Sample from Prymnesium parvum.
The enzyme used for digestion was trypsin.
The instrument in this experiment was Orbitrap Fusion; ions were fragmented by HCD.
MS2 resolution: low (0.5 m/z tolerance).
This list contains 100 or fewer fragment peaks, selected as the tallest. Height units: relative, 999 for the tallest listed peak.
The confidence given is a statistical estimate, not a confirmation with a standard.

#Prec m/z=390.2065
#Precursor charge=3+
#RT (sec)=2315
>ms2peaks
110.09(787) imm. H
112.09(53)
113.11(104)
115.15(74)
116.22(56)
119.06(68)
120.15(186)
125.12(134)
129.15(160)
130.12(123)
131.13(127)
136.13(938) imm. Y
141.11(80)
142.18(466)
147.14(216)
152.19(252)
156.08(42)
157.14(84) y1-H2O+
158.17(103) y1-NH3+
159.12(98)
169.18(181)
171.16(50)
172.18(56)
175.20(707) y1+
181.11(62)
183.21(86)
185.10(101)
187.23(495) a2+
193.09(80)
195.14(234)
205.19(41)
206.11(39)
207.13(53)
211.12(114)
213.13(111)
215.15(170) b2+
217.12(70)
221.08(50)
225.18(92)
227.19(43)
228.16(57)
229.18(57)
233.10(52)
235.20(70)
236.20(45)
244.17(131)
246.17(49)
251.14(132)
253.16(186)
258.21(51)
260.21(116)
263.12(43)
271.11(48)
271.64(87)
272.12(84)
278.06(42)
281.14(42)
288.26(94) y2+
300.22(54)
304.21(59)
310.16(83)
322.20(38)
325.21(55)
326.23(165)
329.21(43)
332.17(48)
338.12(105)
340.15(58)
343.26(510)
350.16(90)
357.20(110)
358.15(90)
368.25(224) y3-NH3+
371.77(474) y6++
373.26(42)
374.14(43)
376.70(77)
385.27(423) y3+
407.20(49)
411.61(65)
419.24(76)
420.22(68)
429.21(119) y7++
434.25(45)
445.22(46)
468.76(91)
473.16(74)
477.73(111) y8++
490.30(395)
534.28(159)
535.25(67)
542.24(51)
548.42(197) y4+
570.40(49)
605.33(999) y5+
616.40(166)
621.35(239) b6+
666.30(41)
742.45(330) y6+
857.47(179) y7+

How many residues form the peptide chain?
Its length is 10 residues.

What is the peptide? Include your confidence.
1) LTPDHGYPLR (0.99)

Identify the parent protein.
Nitrate reductase (AB1Y20_022761, A0AB34JHZ0), residues 243 to 252.